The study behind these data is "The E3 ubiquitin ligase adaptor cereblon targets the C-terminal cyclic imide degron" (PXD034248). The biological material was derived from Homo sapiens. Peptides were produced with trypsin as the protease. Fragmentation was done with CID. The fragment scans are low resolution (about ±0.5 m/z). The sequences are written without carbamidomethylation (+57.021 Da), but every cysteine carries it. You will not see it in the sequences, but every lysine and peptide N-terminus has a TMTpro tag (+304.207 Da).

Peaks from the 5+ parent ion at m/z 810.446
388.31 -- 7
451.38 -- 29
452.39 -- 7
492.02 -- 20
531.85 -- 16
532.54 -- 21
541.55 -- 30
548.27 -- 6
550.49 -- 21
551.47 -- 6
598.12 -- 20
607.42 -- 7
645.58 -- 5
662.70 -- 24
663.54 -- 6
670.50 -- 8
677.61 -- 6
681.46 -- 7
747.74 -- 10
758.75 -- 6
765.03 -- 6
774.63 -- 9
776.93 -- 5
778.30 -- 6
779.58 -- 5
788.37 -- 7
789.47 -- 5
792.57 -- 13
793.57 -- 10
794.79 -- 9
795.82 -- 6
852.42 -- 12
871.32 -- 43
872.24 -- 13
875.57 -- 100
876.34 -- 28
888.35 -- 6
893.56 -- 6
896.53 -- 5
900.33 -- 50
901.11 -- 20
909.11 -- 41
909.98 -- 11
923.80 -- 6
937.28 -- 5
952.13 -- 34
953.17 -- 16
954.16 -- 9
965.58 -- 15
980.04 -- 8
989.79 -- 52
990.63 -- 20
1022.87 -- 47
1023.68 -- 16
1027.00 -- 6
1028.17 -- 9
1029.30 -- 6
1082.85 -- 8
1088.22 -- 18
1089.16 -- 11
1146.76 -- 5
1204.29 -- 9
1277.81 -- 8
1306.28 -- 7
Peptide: EAQFGTTAEIYAYREEQDFGIEIVKVK as its M+1 isotope
Match confidence: high
PTMs: only the fixed ones | Elemental formula: C166[13C]21H291N37[15N]6O55 | Theoretical neutral mass: 4046.1822 Da | Explained intensity: 33% | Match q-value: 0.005 | Organism: Homo sapiens | Precursor neutral mass: 4047.194 Da (M+1 peak)
Interpreted peaks: {"b13++": 875.57, "y4++": 541.55, "y1+": 451.38, "y6++": 662.70, "y2+": 550.49, "y3++": 492.02, "y5++": 598.12, "y3-NH3+": 965.58, "y8++": 747.74, "b18++": 1204.29, "b19++": 1277.81, "y19+++": 980.04, "b16++": 1082.85, "b20++": 1306.28, "y1+ isotope": 452.39, "y2+ isotope": 551.47, "b17++": 1146.76}